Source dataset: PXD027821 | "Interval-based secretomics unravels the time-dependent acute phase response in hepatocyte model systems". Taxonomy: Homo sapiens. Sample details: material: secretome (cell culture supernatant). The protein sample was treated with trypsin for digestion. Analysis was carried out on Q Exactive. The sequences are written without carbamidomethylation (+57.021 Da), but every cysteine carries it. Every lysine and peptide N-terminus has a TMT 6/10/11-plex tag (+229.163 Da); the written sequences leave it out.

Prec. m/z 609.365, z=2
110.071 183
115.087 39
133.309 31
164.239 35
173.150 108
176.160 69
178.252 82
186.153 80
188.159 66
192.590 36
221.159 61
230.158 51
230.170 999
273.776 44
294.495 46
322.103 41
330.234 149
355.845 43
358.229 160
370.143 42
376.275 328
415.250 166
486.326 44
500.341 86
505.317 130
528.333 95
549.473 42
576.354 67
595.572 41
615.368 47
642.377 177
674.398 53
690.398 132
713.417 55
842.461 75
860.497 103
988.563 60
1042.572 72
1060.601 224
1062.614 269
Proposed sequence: QGLNAEK
Assignment confidence: 0.99
Modified residues: only the fixed ones
Formula: C47[13C]8H94N12[15N]2O16
Calculated monoisotopic mass: 1216.7181 Da
Explained intensity: 59%
Cleavages seen: 6 of 6
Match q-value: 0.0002
Source protein: Protein WWC2 (WWC2, Q6AWC2)
Residues whose order the peaks leave open: none
Fragment annotation:
- 376.275: y1 +K
- 505.317: y2 +E
- 576.354: y3 +A
- 690.398: y4 +N
- 860.497: y6 +GL
- 358.229: b1 +Q
- 415.250: b2 +G
- 528.333: b3 +L
- 642.377: b4 +N
- 713.417: b5 +A
- 842.461: b6 +E
- 330.234: a1
- 500.341: a3
- 230.170: intact tag